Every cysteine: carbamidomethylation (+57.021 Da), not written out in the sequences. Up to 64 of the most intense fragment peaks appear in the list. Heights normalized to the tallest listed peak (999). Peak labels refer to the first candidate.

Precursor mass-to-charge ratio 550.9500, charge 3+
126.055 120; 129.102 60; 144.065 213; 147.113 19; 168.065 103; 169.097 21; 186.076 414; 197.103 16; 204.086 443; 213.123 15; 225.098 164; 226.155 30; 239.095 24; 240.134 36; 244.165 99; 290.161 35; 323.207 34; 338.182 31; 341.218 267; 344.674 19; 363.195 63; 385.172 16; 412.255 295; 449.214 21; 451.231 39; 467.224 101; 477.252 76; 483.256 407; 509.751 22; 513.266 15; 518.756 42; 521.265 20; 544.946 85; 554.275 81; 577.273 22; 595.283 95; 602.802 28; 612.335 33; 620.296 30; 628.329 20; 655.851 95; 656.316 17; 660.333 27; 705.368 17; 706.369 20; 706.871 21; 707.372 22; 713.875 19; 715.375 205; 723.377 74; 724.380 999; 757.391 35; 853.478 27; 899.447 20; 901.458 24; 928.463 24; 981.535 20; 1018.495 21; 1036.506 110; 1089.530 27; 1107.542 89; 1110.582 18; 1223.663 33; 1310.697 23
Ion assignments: y1 +K 147.11, y2 +P 244.17, y3 +P 341.22, y4 +A 412.26, y7 +PT(hexnac)D 928.46, y11^2 713.88, y12^2 +S 757.39, b2 +HS 225.10, b3 +L 338.18, b4 +E 467.22, b5 +Q 595.28, b6 +K 723.38, b9^2 +PT(hexnac)D 620.30, y1-18 129.10, y2-18 226.16, y3-18 323.21, b4-18 449.21, b5-18 577.27, b6-18 705.37, b8-17^2 554.28, a2 197.10, p-18^3 544.95, int. EQKP 483.26
Candidates:
#1 HSLEQKPT(hexnac)DAPPK (prob. 65%)

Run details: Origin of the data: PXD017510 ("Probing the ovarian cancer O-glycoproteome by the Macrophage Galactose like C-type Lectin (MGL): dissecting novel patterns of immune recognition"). Material from Homo sapiens was analysed. The study probes the ovarian cancer O-glycoproteome for Tn-carrying glycopeptides that bind the dendritic cell lectin MGL, using lectin weak affinity chromatography with MGL or VVA on glycoengineered ovarian cancer cells (COSMC knockout SimpleCells) and tumor tissues. These runs are VVA-enriched glycopeptides from total cell lysate or secretome of two ovarian cancer cell lines. The sample: strain: OVCAR-3; material: total cell lysate; genotype: COSMC knockout (SimpleCell); medium: RPMI 1640 with 10% fetal calf serum; health: ovarian cancer; extract: VVA lectin weak affinity chromatography Tn-glycopeptide enrichment. Enzymatic digestion was performed using trypsin. How were the spectra acquired? On Orbitrap Fusion, using HCD.